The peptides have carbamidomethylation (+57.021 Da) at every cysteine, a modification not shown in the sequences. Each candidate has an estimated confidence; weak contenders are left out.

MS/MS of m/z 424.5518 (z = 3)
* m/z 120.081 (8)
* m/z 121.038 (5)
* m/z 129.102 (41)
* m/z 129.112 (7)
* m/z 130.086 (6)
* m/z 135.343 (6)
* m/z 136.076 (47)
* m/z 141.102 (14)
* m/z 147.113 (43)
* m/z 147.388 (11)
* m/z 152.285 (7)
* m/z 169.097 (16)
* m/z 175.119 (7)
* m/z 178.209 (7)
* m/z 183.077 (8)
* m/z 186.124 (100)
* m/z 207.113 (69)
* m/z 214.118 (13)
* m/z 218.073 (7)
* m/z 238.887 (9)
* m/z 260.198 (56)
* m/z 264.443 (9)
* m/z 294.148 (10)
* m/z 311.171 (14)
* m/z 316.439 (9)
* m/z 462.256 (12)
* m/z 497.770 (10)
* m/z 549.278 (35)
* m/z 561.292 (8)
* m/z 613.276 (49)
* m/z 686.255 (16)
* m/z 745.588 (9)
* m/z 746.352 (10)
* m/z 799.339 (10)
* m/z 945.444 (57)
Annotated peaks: y1-H2O 129.102 | y1-NH3 130.086 | y1 147.113 | a2 186.124 | b2 214.118 | y2 260.198 | y4 462.256 | y6 746.352 | y8 945.444
Best match: NVIAQM(+15.99)HSDLK
Confidence: 0.99
Not ruled out: none found
Mods: oxidation on M6; Formula: C53H90N16O18S; Monoisotopic mass: 1270.6340 Da; Error: -0.3 ppm; Backbone bonds with an ion: 6 of 10; Protein match: Uncharacterized protein LOC113495811 (LOC113495811, A0A7E5VR01); Position in protein: 98-108; Protein's organism: Trichoplusia ni; Precursor neutral mass: 1270.634 Da; Order not fixed by the main ion series: N1-V2, A4-Q5, M6-H7, S8-D9

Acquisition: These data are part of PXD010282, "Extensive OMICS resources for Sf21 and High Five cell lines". Species listed for the study: Spodoptera frugiperda and Trichoplusia ni. Experimental condition: strain: High Five; material: cells; extract: tryptic peptides, high pH reversed-phase prefractionated; method: MaxQuant Andromeda peak list, HCD FTMS. The sample was digested using trypsin. Processing: isotope clusters collapsed and converted to charge 1; other peaks left as measured.